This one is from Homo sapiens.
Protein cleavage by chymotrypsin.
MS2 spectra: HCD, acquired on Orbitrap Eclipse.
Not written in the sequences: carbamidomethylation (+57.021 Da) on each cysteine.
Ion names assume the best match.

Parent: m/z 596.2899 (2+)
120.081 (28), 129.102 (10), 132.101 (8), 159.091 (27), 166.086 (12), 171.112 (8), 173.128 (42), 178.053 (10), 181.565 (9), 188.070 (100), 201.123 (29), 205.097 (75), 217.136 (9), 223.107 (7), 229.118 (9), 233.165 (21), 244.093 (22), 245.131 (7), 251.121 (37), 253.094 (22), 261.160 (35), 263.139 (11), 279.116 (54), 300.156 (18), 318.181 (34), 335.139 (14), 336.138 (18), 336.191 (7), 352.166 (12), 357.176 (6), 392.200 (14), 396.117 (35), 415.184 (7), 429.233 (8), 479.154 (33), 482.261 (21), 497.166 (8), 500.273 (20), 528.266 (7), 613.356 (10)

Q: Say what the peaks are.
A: 205.097 is y1 +W, 336.138 is y2 +M, 201.123 is b2 +TV, 429.233 is b4 +LD, 500.273 is b5 +A, 613.356 is b6 +I, 482.261 is b5-H2O, 173.128 is a2, 300.156 is int. LDA, 357.176 is int. IDQ, 415.184 is int. DAID, 159.091 is imm W

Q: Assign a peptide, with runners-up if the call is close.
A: TVLDAIDQMW 99%

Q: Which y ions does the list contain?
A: y1 and y2.

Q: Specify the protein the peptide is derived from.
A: Probable phosphoglycerate mutase 4 (PGAM4, Q8N0Y7), residues 69 to 78 (not unique: other genes encoding it, 1).

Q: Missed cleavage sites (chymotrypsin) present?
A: Uncut after L3; total 1.

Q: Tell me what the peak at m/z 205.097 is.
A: Peak at m/z 205.097, assigned y1: the last residue (W), charge 1+.